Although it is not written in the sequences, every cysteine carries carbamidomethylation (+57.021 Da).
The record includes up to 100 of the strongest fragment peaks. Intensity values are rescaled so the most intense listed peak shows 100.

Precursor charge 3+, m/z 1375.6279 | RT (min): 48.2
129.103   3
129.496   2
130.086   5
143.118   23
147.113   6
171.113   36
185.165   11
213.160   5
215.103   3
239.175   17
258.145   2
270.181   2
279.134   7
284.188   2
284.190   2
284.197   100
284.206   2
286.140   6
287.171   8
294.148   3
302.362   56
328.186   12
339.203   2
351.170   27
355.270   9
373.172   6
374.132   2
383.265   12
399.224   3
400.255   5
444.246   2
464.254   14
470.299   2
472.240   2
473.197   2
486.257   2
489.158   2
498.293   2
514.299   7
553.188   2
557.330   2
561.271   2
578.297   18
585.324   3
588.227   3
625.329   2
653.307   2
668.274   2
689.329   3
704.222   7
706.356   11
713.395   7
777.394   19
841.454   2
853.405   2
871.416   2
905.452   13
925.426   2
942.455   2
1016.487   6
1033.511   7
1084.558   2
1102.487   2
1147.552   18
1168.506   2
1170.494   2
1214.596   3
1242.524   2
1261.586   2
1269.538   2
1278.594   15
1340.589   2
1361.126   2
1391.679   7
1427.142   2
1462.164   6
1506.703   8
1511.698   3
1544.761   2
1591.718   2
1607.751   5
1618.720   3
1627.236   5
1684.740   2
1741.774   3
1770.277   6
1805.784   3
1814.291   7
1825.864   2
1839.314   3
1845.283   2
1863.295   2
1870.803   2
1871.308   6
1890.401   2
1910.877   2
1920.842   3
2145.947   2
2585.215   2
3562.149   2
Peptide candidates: {"GIIVDSGNDACVAMAEHLGGSEN[Deamidated]AFTDIMNQQAQNLGM[Oxidation]K with an M+1 precursor": "90%"}
Formula: C169H271N49O63S4
Neutral mass: 4123.862 Da (M+1 peak)
Residues whose order the peaks leave open: G1-I2, A13-M14, A15-G19, G20-N23, A24-F25
Interpreted peaks: b3 = 284.197 | b2 = 171.113 | y3 = 351.170 | a2 = 143.118 | y7 = 777.394 | y5 = 578.297 | y10 = 1147.552 | y11 = 1278.594 | y4 = 464.254 | y8 = 905.452 | b4 = 383.265 | int(IVD) = 328.186 | y6 = 706.356 | int(IV-CO) = 185.165 | a4 = 355.270 | y3-CH4SO = 287.171 | y13 = 1506.703 | y9 = 1033.511 | y7-CH4SO = 713.395 | y5-CH4SO = 514.299 | y12 = 1391.679 | y33++ = 1770.277 | y1 = 147.113 | y27++ = 1462.164 | y9-NH3 = 1016.487 | y35++ = 1871.308 | y1-NH3 = 130.086 | y30++ = 1627.236 | y14 = 1607.751 | y4-CH4SO = 400.255 | int(IV) = 213.160 | y2 = 294.148 | y1-H2O = 129.103 | y11-CH4SO = 1214.596 | y28++ = 1511.698 | y30-NH3++ = 1618.720 | b6 = 585.324 | y32++ = 1741.774 | y36++ = 1920.842 | y6-NH3 = 689.329 | int(VD) = 215.103 | y8-CH4SO = 841.454 | b5 = 498.293 | y29++ = 1591.718 | int(DSGN) = 374.132 | y5-NH3 = 561.271 | a5 = 470.299 | b10-NH3 = 925.426 | a6 = 557.330 | b9 = 871.416 | y25++ = 1361.126 | b11 = 1102.487 | b10 = 942.455 | b9-H2O = 853.405 | y31++ = 1684.740 | b19 = 1910.877 | y16 = 1825.864

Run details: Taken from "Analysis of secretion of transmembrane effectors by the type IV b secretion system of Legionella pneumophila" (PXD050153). Sample organism: Legionella pneumophila. Sucrose gradient membrane fractionation into 12 fractions, optional 8 M urea extraction, SDS-PAGE, in-gel trypsin/chymotrypsin digestion; Easy-nLC 1200 reversed phase 57 or 87 min gradient, Q Exactive HF data-dependent HCD. Digestion: trypsin. Acquired with HCD fragmentation.